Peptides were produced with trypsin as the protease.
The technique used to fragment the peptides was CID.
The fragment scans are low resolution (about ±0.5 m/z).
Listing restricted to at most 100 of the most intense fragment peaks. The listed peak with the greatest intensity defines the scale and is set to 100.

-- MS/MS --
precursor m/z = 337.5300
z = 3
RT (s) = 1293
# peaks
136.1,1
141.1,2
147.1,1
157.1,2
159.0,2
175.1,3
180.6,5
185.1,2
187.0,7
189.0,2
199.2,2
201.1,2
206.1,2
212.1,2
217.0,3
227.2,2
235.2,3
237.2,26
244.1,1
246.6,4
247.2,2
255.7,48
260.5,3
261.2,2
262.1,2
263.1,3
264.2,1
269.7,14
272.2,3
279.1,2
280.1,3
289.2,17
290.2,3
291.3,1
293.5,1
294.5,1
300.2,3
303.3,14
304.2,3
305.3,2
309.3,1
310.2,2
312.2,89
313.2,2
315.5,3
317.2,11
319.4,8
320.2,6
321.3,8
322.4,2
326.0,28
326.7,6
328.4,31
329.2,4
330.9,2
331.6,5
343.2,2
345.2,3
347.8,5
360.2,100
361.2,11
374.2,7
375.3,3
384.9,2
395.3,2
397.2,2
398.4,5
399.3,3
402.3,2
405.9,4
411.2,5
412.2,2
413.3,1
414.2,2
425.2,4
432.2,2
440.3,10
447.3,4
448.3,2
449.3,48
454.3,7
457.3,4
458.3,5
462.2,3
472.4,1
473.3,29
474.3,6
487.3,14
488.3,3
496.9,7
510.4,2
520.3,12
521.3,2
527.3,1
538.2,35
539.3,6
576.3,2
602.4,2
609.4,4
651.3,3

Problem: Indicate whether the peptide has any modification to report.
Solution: No, none to report.

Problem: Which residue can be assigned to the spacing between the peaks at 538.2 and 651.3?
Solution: The step is 113.1; leucine or isoleucine (L/I) has residue mass 113.1 and matches it.

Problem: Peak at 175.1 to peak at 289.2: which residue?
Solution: The gap amounts to 114.1; the matching residue is asparagine (N) at residue mass 114.0.

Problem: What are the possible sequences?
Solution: LSHSIIANR - confident

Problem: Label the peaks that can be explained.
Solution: 175.1 (y1) | 289.2 (y2) | 360.2 (y3) | 473.3 (y4) | 237.2 (y4(2+)) | 449.3 (y8(2+)) | 425.2 (b4) | 538.2 (b5) | 269.7 (b5(2+)) | 651.3 (b6) | 326.0 (b6(2+)) | 328.4 (y6-H2O(2+)) | 440.3 (y8-H2O(2+)) | 520.3 (b5-H2O) | 317.2 (b6-H2O(2+)) | 361.2 (y3 iso1) | 474.3 (y4 iso1) | 521.3 (b5-H2O iso1) | 539.3 (b5 iso1)